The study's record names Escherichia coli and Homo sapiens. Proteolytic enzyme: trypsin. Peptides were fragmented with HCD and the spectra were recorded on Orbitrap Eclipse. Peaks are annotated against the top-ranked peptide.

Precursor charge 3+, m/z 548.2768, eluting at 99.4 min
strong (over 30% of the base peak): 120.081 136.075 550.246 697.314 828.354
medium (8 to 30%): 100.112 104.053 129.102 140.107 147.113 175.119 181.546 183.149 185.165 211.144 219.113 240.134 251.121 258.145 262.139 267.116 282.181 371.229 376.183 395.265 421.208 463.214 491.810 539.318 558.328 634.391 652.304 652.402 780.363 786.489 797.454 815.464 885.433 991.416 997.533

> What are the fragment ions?
147.113 (y1), 262.139 (y2), 376.183 (y3), 463.214 (y4), 550.246 (y5), 697.314 (y6), 828.354 (y7), 991.416 (y8), 258.145 (b2), 539.318 (b5), 652.402 (b6), 815.464 (b7), 129.102 (y1-H2O), 267.116 (y5-NH3^2), 240.134 (b2-H2O), 634.391 (b6-H2O), 797.454 (b7-H2O), 183.149 (int. PL-CO), 211.144 (int. PL), 282.181 (int. PLA), 395.265 (int. PLAL), 558.328 (int. PLALY), 104.053 (immonium M), 120.081 (immonium F), 136.075 (immonium Y)

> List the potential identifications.
EKPLALYMFSSNDK
Confidence in the match: 99%

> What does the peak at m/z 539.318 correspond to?
Peak at m/z 539.318, assigned b5: the first 5 residues (EKPLA), charge 1+.